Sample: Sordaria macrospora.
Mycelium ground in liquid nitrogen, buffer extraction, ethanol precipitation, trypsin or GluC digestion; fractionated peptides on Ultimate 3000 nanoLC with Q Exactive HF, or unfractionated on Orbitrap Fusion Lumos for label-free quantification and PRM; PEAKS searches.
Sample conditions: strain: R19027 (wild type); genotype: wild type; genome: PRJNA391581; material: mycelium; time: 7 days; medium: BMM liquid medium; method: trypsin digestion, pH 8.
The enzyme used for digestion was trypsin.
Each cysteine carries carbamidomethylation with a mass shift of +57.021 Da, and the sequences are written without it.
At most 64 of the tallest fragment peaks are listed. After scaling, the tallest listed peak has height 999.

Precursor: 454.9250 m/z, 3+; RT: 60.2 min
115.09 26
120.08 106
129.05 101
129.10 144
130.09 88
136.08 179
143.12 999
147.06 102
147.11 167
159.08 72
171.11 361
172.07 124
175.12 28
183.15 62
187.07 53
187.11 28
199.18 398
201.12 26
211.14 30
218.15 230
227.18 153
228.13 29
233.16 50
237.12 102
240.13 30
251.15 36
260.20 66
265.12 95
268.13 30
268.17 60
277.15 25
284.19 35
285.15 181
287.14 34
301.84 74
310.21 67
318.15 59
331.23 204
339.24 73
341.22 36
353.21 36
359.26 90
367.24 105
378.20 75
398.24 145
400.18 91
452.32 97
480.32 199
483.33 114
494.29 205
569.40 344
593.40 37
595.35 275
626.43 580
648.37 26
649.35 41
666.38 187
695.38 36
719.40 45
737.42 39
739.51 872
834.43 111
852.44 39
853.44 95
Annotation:
| m/z | ion |
|---|---|
| 147.11 | y1 +K |
| 218.15 | y2 +A |
| 331.23 | y3 +L |
| 494.29 | y4 +Y |
| 595.35 | y5 +T |
| 666.38 | y6 +A |
| 737.42 | y7 +A |
| 852.44 | y8 +D |
| 227.18 | b2 +LI |
| 341.22 | b3 +N |
| 398.24 | b4 +G |
| 129.10 | y1-H2O |
| 130.09 | y1-NH3 |
| 201.12 | y2-NH3 |
| 648.37 | y6-H2O |
| 649.35 | y6-NH3 |
| 719.40 | y7-H2O |
| 834.43 | y8-H2O |
| 199.18 | a2 |
| 285.15 | internal-ING |
| 378.20 | internal-TYL |
| 400.18 | internal-NGID |
| 136.08 | immonium Y |
Proposed peptides:
  LINGIDAATYLAK | 99%
Elemental formula: C62H103N15O19; Monoisotopic mass: 1361.7555 Da; Matched intensity: 36%; Cleavages seen: 11 of 12; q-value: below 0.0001; Species: Sordaria macrospora; Observed mass: 1361.753 Da; Stretches of unproven order: none